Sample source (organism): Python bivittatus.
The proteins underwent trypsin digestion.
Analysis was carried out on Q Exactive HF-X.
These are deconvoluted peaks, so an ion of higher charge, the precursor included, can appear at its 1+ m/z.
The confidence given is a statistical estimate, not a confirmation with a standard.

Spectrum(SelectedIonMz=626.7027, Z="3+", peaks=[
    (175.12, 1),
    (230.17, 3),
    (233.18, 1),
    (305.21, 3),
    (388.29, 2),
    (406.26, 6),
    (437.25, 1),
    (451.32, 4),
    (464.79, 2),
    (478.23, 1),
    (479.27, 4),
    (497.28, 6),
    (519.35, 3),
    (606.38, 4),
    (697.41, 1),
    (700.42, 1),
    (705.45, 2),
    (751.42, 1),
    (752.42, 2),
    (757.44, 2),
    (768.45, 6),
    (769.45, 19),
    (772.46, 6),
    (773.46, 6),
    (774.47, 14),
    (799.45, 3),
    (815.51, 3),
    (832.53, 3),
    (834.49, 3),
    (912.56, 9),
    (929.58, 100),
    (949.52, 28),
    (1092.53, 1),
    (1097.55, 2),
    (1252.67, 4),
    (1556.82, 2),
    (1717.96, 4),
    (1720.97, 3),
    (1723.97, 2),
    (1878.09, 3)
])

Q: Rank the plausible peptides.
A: (tmtpro)-TLSVEDPPQRK(tmtpro)
Certainty: 99%
Other possibilities: none in contention

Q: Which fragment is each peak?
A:
  451.32 y1 +K(tmtpro)
  832.53 y4 +PQR
  929.58 y5 +P
  406.26 b1 +(tmtpro)-T
  519.35 b2 +L
  606.38 b3 +S
  705.45 b4 +V
  834.49 b5 +E
  949.52 b6 +D
  815.51 y4-NH3
  912.56 y5-NH3
  1878.09 precursor
  479.27 int(PPQR)
  305.21 tag ion